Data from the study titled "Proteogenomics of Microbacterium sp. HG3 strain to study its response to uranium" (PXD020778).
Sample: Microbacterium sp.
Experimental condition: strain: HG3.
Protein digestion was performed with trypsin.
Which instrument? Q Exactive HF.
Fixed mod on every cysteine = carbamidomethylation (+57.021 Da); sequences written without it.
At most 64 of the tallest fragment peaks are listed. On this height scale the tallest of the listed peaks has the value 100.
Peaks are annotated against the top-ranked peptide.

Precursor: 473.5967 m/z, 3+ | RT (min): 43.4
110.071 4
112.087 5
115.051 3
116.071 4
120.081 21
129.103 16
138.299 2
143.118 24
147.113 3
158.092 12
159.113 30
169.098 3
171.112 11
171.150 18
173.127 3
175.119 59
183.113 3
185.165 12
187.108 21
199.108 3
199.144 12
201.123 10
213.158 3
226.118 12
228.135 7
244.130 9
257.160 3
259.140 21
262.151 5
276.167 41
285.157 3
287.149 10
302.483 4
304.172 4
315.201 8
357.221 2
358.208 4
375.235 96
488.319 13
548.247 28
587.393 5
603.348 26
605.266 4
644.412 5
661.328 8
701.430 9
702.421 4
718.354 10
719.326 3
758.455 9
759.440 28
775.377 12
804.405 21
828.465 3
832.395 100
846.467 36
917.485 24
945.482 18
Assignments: 112.087: imm R-17, 115.051: GG internal, 120.081: imm F, 143.118: LG-28 internal, 158.092: y1-17, 171.112: LG internal, 171.150: VV-28 internal, 173.127: VT-28 internal, 175.119: y1, 183.113: VT-18 internal, 185.165: IV-28 internal, 199.144: VV internal, 201.123: VT internal, 213.158: IV internal, 228.135: LGG internal, 259.140: y2-17, 276.167: y2, 285.157: LGGG internal, 287.149: b2-17, 357.221: y3-18, 358.208: y3-17, 375.235: y3, 548.247: b4, 587.393: y5, 644.412: y6, 661.328: b5, 701.430: y7, 718.354: b6, 758.455: y8, 775.377: b7, 804.405: a8, 832.395: b8, 917.485: a9, 945.482: b9
Best match: FREDLGGGIVVTR
Probability: 0.99
Other candidates: none
Modifications: none | Elemental formula: C62H103N19O19 | Monoisotopic mass: 1417.7678 Da | Backbone bonds with an ion: 9 of 12 | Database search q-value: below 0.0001 | From protein: Division/cell wall cluster transcriptional repressor MraZ (mraZ, A0ACD4B9V0) | Observed mass: 1417.768 Da | Residues whose order the peaks leave open: F1-D4
Looks chimeric with: VSGVDILSR, 2+, precursor 473.27. Ions: 187.108: b2, 244.130: b3, 262.151: y2, 488.319: y4, 603.348: y5, 759.440: y7, 846.467: y8